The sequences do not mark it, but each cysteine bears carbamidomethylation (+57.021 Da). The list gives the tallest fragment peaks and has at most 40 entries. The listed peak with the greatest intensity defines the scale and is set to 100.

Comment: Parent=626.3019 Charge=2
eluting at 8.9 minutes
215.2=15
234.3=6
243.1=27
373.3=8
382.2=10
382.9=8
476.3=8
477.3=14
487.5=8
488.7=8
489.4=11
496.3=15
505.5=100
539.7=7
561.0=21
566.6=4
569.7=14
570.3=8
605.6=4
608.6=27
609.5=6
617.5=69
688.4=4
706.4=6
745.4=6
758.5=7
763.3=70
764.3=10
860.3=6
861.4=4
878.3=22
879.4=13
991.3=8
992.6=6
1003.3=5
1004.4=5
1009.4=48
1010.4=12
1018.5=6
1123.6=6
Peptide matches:
* IEMDGTENKSK (0.99)
Modifications: none | Chemical formula: C50H86N14O21S | Calculated monoisotopic mass: 1250.5813 Da | Matched intensity: 79% | Bonds covered: 7 of 10 | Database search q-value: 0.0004 | From protein: Alpha-enolase (ENO1, P06733) | Species: Homo sapiens
Peak labels:
215.2=15 (a2)
234.3=6 (y2)
243.1=27 (b2)
373.3=8 (y7-H2O++)
382.2=10 (y7++)
382.9=8 (?)
476.3=8 (y4)
477.3=14 (?)
487.5=8 (?)
488.7=8 (?)
489.4=11 (b4)
496.3=15 (y9-H2O++)
505.5=100 (y9++)
539.7=7 (?)
561.0=21 (?)
566.6=4 (?)
569.7=14 (y10++)
570.3=8 (?)
605.6=4 (?)
608.6=27 (?)
609.5=6 (?)
617.5=69 (precursor-H2O++)
688.4=4 (y6-H2O)
706.4=6 (y6)
745.4=6 (y7-H2O)
758.5=7 (b7-H2O)
763.3=70 (y7)
764.3=10 (y7 13C)
860.3=6 (y8-H2O)
861.4=4 (?)
878.3=22 (y8)
879.4=13 (y8 13C)
991.3=8 (y9-H2O)
992.6=6 (y9-NH3)
1003.3=5 (?)
1004.4=5 (?)
1009.4=48 (y9)
1010.4=12 (y9 13C)
1018.5=6 (b9)
1123.6=6 (?)

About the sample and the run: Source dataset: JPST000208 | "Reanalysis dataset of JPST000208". This sample is of Homo sapiens origin. The sample: material: cultured cells; health: colorectal cancer; mixed cell lines: SW480 (non-metastatic) and SW620 (metastatic). The enzyme used for digestion was trypsin. Run on LTQ Orbitrap Velos. MS2 resolution: low (0.5 m/z tolerance).